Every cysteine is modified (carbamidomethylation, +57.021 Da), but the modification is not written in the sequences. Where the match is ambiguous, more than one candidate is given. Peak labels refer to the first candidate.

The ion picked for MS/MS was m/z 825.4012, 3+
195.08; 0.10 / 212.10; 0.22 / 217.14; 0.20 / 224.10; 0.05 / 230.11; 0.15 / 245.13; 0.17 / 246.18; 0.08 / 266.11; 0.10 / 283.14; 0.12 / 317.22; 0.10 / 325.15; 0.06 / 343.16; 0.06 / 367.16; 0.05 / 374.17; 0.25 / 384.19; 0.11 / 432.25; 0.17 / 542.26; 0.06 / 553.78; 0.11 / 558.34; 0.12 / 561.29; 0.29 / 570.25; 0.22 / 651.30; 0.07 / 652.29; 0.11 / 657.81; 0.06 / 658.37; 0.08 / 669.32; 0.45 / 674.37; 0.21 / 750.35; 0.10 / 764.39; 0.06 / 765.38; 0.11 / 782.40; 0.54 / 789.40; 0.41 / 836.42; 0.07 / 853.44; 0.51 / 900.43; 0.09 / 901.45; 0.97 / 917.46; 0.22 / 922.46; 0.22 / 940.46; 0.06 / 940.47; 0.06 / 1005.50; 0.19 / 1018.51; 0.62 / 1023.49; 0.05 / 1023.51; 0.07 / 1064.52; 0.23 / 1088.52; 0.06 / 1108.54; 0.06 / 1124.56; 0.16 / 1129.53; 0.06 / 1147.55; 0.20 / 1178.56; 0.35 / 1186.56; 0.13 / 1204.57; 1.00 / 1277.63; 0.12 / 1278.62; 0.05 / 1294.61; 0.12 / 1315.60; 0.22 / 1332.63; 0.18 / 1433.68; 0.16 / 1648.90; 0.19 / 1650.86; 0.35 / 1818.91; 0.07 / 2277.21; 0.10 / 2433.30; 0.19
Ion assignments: {"246.18": "y2 +VK", "317.22": "y3 +A", "432.25": "y4 +D", "561.29": "y5 +E", "674.37": "y6 +I", "789.40": "y7 +D", "917.46": "y8 +Q", "1018.51": "y9 +T", "1147.55": "y10 +E", "1204.57": "y11 +G", "1332.63": "y12 +Q", "1433.68": "y13 +T", "212.10": "b2 +NP", "283.14": "b3 +A", "384.19": "b4 +T", "570.25": "b6 +GE", "669.32": "b7 +V", "782.40": "b8 +L", "853.44": "b9 +A", "940.47": "b10 +S", "900.43": "y8-NH3", "1129.53": "y10-H2O", "1186.56": "y11-H2O", "1315.60": "y12-NH3", "657.81": "y12-H2O 2+", "195.08": "b2-NH3", "266.11": "b3-NH3", "367.16": "b4-NH3", "651.30": "b7-H2O", "652.29": "b7-NH3", "764.39": "b8-H2O", "765.38": "b8-NH3", "836.42": "b9-NH3", "922.46": "b10-H2O", "1023.51": "b11-H2O", "1124.56": "b12-H2O", "230.11": "internal TQ"}
Suggested sequence: NPATGEVLASTTQGETQDIEDAVK - 99%
Mods: none
Precursor error: -0.1 ppm
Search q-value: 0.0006
Protein match: Aldehyde dehydrogenase domain-containing protein (NEMVEDRAFT_v1g235302, A7SDD6)
Residues: 82-105
Observed mass: 2473.182 Da
Residues whose order the peaks leave open: N1-P2, G5-E6, V23-K24

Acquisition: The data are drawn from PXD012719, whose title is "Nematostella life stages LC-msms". Sample: Nematostella vectensis. Peptides were produced with trypsin as the protease. Spectra were acquired on Q Exactive. These are deconvoluted peaks, so an ion of higher charge, the precursor included, can appear at its 1+ m/z.